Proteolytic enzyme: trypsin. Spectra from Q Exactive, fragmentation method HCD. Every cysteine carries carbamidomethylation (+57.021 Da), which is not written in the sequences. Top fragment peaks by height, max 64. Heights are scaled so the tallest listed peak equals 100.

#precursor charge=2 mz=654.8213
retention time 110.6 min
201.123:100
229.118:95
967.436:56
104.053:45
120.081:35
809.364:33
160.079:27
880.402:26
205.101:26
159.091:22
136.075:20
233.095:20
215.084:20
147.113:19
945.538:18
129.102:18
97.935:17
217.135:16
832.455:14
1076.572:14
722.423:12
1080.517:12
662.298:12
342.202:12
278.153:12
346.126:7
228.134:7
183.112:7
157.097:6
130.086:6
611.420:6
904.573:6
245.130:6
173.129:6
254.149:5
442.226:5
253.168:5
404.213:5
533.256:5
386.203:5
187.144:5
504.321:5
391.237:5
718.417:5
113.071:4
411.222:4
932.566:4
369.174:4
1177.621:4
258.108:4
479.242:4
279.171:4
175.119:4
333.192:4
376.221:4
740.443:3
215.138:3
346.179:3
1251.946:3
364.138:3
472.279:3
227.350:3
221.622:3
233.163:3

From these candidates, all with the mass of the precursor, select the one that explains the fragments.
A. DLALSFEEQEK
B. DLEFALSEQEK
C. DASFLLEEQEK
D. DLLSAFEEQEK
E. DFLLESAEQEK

DLLSAFEEQEK, option D.

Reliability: 99%
Peak assignments:
immonium F: 120.081
y1-H2O: 129.102
y1-NH3: 130.086
y1: 147.113
a2: 201.123
b2: 229.118
int(EQ): 258.108
b3: 342.202
y3-H2O: 386.203
y3: 404.213
b4-H2O: 411.222
y4: 533.256
y5: 662.298
y6: 809.364
y7: 880.402
y8: 967.436
y9: 1080.517